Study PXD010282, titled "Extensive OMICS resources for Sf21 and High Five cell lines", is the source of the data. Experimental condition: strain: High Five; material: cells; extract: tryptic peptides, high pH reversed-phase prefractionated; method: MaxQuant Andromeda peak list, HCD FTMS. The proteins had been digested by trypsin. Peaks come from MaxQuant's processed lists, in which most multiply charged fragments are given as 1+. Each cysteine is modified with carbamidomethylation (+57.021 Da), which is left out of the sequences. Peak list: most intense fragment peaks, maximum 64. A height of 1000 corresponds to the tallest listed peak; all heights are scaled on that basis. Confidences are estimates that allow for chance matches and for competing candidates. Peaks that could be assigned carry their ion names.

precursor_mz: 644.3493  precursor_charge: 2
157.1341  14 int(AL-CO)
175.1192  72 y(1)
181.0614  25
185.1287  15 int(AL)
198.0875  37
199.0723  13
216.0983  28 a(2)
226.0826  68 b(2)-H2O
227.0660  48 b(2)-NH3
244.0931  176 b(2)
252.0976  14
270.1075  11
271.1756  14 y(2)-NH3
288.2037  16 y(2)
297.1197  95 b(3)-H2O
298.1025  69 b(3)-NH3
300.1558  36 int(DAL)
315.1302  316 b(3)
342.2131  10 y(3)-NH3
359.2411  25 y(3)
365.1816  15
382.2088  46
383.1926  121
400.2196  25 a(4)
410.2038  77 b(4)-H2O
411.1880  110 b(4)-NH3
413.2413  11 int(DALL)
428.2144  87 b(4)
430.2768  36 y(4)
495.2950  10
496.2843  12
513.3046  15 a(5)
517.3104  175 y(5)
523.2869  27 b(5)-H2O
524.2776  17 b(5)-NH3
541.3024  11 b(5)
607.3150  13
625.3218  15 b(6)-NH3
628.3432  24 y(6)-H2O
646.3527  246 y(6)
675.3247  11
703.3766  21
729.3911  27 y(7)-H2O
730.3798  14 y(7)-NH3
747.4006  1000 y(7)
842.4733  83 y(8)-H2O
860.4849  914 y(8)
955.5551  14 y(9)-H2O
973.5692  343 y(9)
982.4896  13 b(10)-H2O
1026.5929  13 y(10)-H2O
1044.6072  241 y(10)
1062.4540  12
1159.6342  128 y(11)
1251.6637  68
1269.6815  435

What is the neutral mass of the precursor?
Result 1286.684 Da; calc: (m/z − 1.00728) × 2.

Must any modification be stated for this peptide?
No, none to report.

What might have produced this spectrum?
QDALLTESAALR
Estimated confidence: firm